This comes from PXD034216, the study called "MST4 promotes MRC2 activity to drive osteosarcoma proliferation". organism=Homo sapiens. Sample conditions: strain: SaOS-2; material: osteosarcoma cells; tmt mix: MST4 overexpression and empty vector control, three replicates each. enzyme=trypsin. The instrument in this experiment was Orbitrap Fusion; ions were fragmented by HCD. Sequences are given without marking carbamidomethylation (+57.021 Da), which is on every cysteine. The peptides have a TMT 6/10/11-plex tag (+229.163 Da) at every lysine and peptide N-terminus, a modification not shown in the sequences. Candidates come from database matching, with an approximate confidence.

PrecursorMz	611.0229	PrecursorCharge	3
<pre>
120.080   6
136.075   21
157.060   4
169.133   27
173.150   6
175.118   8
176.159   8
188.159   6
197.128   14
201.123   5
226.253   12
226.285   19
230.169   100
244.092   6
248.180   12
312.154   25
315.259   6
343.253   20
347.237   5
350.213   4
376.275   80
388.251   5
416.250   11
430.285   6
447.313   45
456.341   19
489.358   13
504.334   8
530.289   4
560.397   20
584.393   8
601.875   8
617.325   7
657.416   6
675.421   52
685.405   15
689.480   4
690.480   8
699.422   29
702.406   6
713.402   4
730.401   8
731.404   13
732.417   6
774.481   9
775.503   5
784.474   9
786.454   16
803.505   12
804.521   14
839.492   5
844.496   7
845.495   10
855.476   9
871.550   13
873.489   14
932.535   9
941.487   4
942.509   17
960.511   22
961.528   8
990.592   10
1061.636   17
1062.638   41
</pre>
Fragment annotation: {"376.275": "y1 +K", "447.313": "y2 +A", "560.397": "y3 +L", "675.421": "y4 +D", "774.481": "y5 +V", "871.550": "y6 +P", "343.253": "b1 +L", "456.341": "b2 +L", "584.393": "b3 +Q", "699.422": "b4 +D", "786.454": "b5 +S", "873.489": "b6 +S", "960.511": "b7 +S", "430.285": "y2-NH3", "657.416": "y4-H2O", "855.476": "b6-H2O", "942.509": "b7-H2O", "315.259": "a1", "845.495": "a6", "169.133": "PV-CO internal", "197.128": "PV internal", "244.092": "QD internal", "312.154": "PVD internal", "230.169": "cleaved tag"}
Sequence: LLQDSSSPVDLAK
Confidence: secure, 99%
PTMs: only the fixed ones | Bond coverage: 12 of 12 | Source protein: Nuclear receptor coactivator 2 (NCOA2, Q15596) | Residues: 693-705 | Neutral mass: 1830.047 Da